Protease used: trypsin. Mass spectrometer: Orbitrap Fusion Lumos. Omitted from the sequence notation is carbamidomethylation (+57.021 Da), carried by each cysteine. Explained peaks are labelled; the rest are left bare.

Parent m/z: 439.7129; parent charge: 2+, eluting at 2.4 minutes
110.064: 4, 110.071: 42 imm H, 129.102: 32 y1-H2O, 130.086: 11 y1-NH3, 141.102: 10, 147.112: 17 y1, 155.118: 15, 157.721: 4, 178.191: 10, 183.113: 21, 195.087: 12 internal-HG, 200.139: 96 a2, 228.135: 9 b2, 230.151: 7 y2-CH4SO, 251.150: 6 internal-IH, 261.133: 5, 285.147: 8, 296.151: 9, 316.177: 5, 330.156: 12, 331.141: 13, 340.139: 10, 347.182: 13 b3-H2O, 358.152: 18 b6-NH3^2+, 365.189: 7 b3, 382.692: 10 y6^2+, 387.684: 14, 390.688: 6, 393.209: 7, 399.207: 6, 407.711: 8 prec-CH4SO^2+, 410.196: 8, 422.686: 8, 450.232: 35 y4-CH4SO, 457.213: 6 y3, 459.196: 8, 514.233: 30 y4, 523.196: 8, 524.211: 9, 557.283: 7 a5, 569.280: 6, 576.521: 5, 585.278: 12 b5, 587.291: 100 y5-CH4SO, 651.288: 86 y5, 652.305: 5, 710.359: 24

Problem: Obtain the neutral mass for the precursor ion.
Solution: Evaluating 2 × (m/z − 1.00728) gives 877.411 Da.

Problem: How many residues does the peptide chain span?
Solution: The peptide is 7 residues long.

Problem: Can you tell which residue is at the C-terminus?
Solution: The residue is lysine (K).

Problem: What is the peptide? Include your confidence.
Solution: NIHGYM(ox)K [0.99]

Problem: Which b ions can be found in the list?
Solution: b2, b3 and b5.

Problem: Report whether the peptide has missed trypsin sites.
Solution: No site was missed.

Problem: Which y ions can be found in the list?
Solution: y1, y3, y4, y5 and y6.

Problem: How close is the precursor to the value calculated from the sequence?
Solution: By calculation the m/z is 439.7131, which means an error of -0.4 ppm.